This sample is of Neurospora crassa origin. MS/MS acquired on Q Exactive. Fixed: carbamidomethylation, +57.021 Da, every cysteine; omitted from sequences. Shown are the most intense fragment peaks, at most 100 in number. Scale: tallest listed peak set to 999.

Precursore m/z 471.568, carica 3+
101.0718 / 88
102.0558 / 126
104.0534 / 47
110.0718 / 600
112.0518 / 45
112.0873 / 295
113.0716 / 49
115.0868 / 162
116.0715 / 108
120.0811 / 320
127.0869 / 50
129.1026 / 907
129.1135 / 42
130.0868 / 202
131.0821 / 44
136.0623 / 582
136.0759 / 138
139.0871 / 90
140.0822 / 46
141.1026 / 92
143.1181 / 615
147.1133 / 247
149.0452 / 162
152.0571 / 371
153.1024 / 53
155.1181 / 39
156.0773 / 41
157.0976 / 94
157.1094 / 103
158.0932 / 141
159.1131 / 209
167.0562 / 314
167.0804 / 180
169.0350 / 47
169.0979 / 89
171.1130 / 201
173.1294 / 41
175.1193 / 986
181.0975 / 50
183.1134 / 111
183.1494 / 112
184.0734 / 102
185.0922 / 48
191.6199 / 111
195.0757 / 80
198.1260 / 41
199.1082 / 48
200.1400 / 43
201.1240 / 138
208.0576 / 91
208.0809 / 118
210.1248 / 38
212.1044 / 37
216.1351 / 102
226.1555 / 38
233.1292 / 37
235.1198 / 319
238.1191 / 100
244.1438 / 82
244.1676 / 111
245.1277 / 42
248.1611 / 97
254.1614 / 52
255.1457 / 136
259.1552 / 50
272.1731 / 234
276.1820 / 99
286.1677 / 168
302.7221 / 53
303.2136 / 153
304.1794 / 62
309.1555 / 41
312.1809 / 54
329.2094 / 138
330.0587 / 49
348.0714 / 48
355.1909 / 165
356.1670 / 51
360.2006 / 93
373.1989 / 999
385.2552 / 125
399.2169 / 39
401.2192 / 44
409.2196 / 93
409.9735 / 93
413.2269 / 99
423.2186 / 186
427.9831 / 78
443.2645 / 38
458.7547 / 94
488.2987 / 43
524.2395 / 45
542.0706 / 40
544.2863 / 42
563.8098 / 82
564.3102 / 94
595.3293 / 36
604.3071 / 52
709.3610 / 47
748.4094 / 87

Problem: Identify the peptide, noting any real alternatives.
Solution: {"GLEVVS(ph)PYKGQR": "99%"}

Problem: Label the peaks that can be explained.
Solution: 175.1193 y1 | 360.2006 y3 | 488.2987 y4 | 748.4094 y6 | 171.1130 b2 | 399.2169 b4 | 157.1094 y1-H2O | 158.0932 y1-NH3 | 409.2196 y7-H3PO4++ | 458.7547 y8-H3PO4++ | 153.1024 b2-H2O | 143.1181 a2 | 101.0718 imm(Q) | 102.0558 imm(E) | 112.0873 imm(R-NH3) | 129.1135 imm(R) | 136.0759 imm(Y)

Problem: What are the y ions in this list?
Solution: y1, y3, y4 and y6.

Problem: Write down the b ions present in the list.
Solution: b2 and b4.

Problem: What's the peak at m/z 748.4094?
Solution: The peak at m/z 748.4094 is y6: the last 6 residues (PYKGQR), charge 1+.